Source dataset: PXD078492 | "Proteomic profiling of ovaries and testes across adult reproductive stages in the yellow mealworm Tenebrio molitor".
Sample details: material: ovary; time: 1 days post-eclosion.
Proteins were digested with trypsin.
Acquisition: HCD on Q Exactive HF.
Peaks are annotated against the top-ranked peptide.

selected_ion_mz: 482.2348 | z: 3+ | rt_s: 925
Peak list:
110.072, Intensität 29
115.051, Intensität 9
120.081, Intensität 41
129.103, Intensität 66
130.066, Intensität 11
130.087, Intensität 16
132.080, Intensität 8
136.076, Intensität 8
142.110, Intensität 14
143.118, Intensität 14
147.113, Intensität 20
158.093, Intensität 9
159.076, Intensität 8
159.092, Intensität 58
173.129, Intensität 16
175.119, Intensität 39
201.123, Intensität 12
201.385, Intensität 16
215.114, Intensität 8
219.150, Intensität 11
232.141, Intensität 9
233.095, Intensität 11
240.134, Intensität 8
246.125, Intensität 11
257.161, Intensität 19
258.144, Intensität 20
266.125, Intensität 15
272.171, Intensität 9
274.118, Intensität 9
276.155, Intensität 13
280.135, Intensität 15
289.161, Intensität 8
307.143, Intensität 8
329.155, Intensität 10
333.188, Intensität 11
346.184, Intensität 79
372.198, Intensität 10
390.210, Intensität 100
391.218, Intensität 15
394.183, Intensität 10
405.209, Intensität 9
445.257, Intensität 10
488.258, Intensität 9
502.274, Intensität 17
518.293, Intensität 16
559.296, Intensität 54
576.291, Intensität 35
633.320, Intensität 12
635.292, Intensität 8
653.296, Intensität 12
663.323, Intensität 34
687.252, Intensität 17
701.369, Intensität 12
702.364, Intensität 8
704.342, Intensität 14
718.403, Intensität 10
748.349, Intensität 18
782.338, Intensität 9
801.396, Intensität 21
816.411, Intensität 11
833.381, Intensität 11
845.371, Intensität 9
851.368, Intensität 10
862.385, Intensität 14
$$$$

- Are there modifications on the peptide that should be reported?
  No, nothing to report.

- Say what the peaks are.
  y1 = 175.12, y2 = 232.14, y3 = 289.16, y4 = 346.18, y5 = 445.26, y6 = 502.27, y7 = 559.30, y10 = 801.40, b2 = 115.05, y1-NH3 = 158.09, y2-NH3 = 215.11, y4-NH3 = 329.16, int GLS-H2O = 240.13, int GLS = 258.14

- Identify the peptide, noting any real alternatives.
  GGGLSGSQGGQGGVGGGR
Conf.: 99%

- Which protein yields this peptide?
  Uncharacterized protein (GEV33_009880, A0A8J6HFY6), residues 194 to 211.